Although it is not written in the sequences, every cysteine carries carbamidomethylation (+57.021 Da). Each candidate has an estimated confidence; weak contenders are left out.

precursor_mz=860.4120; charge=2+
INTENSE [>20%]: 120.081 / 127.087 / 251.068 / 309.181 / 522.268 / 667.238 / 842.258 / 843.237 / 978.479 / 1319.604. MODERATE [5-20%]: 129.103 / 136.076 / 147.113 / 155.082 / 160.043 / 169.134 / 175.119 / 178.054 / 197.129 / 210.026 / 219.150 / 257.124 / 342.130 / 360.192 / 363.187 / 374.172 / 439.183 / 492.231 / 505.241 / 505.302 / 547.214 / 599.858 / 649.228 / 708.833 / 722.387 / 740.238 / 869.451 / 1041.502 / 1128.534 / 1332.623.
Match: VFGPPEDPFEIETDK
Conf.: very likely
Mods: none | Elemental formula: C79H114N16O27 | Calculated monoisotopic mass: 1718.8039 Da | Precursor mass error: +3.2 ppm | Share of listed intensity explained: 21% | Measured neutral mass: 1718.809 Da | Residues whose order the peaks leave open: V1-G3, P5-D7, P8-I11, T13-D14
Peak assignments: 978.479 [y8]; 120.081 [Imm-F]; 1319.604 [y11]; 708.833 [y12 2+]; 129.103 [y1-H2O]; 219.150 [a2]; 147.113 [y1]; 492.231 [y4]; 363.187 [y3]

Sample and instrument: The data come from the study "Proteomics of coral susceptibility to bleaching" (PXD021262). Sample details: organism: Montipora capitata; material: coral tissue and skeletal matrix. Protein cleavage by trypsin. Fragmentation was carried out by HCD, with Q Exactive as the instrument.